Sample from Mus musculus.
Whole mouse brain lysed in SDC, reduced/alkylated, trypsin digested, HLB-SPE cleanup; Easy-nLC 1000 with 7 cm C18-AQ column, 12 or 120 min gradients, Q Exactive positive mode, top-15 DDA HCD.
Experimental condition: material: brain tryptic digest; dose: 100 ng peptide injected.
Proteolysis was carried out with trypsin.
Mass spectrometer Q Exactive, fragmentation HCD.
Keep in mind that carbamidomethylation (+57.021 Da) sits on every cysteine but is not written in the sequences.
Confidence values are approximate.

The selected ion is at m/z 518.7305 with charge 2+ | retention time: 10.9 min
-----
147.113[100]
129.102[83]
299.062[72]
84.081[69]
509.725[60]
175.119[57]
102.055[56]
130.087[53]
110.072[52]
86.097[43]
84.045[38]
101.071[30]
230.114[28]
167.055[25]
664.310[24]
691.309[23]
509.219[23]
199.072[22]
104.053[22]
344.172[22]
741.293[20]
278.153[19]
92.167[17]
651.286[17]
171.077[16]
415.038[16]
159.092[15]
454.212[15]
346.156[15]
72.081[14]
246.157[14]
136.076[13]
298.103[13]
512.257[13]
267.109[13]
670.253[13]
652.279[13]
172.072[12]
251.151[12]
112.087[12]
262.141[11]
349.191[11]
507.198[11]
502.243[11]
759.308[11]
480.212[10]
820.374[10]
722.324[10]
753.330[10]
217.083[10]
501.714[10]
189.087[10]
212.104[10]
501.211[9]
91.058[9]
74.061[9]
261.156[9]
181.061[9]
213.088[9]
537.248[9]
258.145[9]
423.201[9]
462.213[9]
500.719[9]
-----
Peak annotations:
147.11 → y1 +K
278.15 → y2 +M
349.19 → y3 +A
512.26 → y4 +Y
820.37 → y7 +GNH
454.21 → y8++ +S
217.08 → b2 +ES
759.31 → b7
129.10 → y1-H2O
130.09 → y1-NH3
199.07 → b2-H2O
507.20 → b5-H2O
670.25 → b6-H2O
741.29 → b7-H2O
102.06 → a1
189.09 → a2
509.73 → p-H2O++
84.05 → E-H2O immonium
84.08 → K-NH3 immonium
104.05 → M immonium
110.07 → H immonium
136.08 → Y immonium
Suggested sequence: ESGNHYAMK, near certain
Mods: none
Precursor error: +2.0 ppm
Cleavages seen: 6 of 8
Protein: cAMP-dependent protein kinase catalytic subunit alpha (Prkaca, P05132)
Protein positions: 65-73
Measured neutral mass: 1035.446 Da